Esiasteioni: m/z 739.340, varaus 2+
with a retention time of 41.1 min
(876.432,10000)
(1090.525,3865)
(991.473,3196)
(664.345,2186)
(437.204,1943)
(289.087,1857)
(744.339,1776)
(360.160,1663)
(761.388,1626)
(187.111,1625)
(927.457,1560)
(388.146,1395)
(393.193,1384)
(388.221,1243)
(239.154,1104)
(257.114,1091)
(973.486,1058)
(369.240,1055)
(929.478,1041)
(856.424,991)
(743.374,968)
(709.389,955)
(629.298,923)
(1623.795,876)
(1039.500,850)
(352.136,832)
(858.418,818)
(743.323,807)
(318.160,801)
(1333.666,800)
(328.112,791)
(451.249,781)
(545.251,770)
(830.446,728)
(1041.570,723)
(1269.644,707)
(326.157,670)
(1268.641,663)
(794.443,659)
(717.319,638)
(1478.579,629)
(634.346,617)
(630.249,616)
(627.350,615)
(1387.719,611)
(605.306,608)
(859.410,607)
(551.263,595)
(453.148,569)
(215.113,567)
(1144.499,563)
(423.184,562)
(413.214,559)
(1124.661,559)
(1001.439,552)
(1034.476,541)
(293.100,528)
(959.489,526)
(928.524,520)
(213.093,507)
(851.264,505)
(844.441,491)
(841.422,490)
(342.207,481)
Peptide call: (+42.01)-MDVVDPDIFNRD
Conf.: 0.99
PTMs: acetylation on the N-terminus
Elemental formula: C63H96N16O23S
Share of listed intensity explained: 32%
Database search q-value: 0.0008
From protein: Mitogen-activated protein kinase kinase kinase kinase 1 (MAP4K1, Q92918)
Location: 1-12
Precursor neutral mass: 1476.665 Da
Ion assignments: 876.43 (y7) | 1090.53 (y9) | 664.35 (y5) | 289.09 (b2) | 360.16 (a3) | 858.42 (y7-H2O) | 328.11 (int(DPD)) | 859.41 (y7-NH3) | 551.26 (y4)

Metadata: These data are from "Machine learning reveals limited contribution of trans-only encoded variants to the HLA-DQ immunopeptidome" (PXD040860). The biological source of the sample is Homo sapiens. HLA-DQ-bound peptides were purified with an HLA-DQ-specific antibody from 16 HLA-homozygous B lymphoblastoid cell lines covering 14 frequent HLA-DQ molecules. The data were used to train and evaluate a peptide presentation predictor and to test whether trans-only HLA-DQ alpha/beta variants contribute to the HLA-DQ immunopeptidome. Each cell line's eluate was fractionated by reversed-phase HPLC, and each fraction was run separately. Experimental condition: run type: fraction series; strain: IHW09063; material: HLA-homozygous B lymphoblastoid cells; medium: RPMI with 15% fetal bovine serum and sodium pyruvate; extract: HLA-DQ-bound peptides (SPVL3 antibody affinity eluate); fraction: RP-HPLC fraction 25. A protease was not used on the sample before the peptides were measured. Note that the instrument was TripleTOF 5600.